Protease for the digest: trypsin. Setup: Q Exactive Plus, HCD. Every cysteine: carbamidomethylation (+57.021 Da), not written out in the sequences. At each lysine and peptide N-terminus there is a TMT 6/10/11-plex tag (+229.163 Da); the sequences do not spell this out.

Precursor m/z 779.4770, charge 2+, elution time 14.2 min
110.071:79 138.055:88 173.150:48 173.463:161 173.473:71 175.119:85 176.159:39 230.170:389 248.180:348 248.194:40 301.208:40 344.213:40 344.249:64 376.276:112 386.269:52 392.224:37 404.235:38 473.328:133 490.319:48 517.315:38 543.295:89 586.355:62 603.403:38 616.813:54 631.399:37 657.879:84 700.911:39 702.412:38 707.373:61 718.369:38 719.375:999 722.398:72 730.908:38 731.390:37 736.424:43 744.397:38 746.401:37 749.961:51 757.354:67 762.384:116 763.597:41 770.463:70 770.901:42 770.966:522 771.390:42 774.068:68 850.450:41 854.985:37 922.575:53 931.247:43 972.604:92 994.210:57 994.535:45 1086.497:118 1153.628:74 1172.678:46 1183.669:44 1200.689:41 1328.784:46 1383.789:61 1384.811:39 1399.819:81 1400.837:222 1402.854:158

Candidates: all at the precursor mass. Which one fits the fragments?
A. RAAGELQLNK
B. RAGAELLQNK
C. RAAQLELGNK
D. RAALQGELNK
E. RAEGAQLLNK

(E)

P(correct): 95%
Peak annotations:
230.17	tag ion
376.28	y1
386.27	b1
490.32	y2
586.36	b3
603.40	y3
770.97	prec-NH3++
972.60	y7
1172.68	y9